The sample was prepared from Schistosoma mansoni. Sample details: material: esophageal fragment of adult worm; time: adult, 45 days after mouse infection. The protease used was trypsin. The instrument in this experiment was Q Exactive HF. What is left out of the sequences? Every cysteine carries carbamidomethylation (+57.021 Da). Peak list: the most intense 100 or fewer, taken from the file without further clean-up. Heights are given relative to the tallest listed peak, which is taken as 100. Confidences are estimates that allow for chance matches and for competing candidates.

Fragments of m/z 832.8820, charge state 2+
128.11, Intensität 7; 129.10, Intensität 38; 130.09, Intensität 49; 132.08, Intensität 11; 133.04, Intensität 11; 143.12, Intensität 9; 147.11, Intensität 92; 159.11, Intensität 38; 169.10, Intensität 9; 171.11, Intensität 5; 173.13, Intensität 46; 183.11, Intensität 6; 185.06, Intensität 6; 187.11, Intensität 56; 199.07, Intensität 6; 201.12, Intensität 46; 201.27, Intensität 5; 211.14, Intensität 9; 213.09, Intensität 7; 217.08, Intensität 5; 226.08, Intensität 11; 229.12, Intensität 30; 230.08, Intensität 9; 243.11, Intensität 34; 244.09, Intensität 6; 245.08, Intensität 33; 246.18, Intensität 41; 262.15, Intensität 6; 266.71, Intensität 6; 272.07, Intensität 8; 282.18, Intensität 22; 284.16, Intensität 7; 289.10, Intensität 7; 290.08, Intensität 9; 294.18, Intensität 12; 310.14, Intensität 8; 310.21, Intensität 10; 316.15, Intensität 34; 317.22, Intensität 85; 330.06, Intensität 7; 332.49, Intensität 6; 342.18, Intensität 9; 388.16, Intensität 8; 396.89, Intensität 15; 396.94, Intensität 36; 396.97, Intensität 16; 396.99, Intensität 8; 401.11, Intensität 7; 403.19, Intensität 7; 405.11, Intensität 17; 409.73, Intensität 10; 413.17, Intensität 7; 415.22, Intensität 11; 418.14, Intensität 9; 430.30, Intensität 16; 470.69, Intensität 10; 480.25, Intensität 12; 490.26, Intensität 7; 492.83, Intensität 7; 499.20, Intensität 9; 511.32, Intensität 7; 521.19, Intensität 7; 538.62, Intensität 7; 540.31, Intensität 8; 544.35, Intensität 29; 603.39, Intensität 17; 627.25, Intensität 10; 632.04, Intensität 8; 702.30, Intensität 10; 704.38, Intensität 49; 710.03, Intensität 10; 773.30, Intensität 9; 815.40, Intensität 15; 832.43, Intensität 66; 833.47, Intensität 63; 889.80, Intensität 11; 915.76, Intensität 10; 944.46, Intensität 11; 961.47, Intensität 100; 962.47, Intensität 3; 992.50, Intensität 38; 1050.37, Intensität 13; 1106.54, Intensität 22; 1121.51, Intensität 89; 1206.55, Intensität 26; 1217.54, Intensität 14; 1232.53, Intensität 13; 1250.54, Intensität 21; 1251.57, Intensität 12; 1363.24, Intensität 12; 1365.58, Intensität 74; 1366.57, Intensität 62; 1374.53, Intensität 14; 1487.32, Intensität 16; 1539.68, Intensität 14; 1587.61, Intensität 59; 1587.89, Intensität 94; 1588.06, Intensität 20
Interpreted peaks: y1-H2O 129.10 | y1-NH3 130.09 | Imm-C(cam) 133.04 | internal AV-CO 143.12 | y1 147.11 | a2 159.11 | b2-H2O 169.10 | internal AV 171.11 | internal SL-CO 173.13 | internal SL-H2O 183.11 | b2 187.11 | internal SL 201.12 | internal DE-CO 217.08 | internal LD 229.12 | internal DE 245.08 | y2 246.18 | internal EC-H2O 272.07 | b3-H2O 282.18 | internal QC 289.10 | internal EC 290.08 | internal SLD 316.15 | y3 317.22 | internal CNI 388.16 | internal DEC 405.11 | b4 415.22 | internal CEQ 418.14 | y4 430.30 | y5 544.35 | y6 704.38 | y7-NH3 815.40 | y8 961.47 | y8+i 962.47 | y9 1121.51 | y10-H2O 1232.53 | y10 1250.54 | y11 1365.58
Putative IDs:
* VSLDECEQCNIAVK (secure)
Mods: only the fixed ones; Elemental formula: C67H113N19O26S2; Theoretical neutral mass: 1663.7546 Da; Mass error: -3.1 ppm; Explained intensity: 53%; Source protein: Phosphorylase b kinase regulatory subunit (A0A3Q0KPK2); Position in protein: 225-238; Protein's organism: Schistosoma mansoni